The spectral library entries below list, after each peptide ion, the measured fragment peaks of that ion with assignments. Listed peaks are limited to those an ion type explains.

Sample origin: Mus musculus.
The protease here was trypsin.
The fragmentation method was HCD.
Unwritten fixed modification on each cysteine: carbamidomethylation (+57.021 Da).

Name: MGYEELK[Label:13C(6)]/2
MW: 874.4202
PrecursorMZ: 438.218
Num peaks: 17
102.055 18 immonium E
104.053 100 immonium M
135.122 87 y1-H2O+
136.076 78 immonium Y
136.106 21 y1-NH3+
153.133 34 y1+
161.074 9 a2+
189.069 13 b2+
266.217 36 y2+
350.134 12 int(GYE)
377.248 12 y3-H2O+
395.259 10 y3+
422.156 11 int(YEE)
479.177 15 int(GYEE)
524.302 14 y4+
687.366 14 y5+
744.387 71 y6+
Estimated confidence: almost certain

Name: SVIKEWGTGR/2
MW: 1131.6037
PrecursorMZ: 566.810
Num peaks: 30
102.055 3 immonium E
112.087 2 immonium R-NH3
131.082 3 int(GT-CO)
158.093 4 y1-NH3+
159.077 3 int(GT)
159.113 78 a2+
175.119 12 y1+
187.108 61 b2+
232.140 4 y2+
240.134 8 int(KE-H2O)
242.186 23 int(IK)
258.144 3 int(KE)
300.191 8 b3+
333.188 3 y3+
353.218 3 int(IKE-H2O)
371.229 6 int(IKE)
390.209 27 y4+
408.703 7 y7-NH3++
417.217 44 y7++
473.759 27 y8++
523.293 3 y9++
539.319 4 b5-H2O+
557.331 10 b5+
557.804 4 precursor-H2O++
576.289 74 y5+
687.321 11 y6-H2O+
705.331 100 y6+
816.399 3 y7-NH3+
833.426 74 y7+
946.510 39 y8+
Estimated confidence: almost certain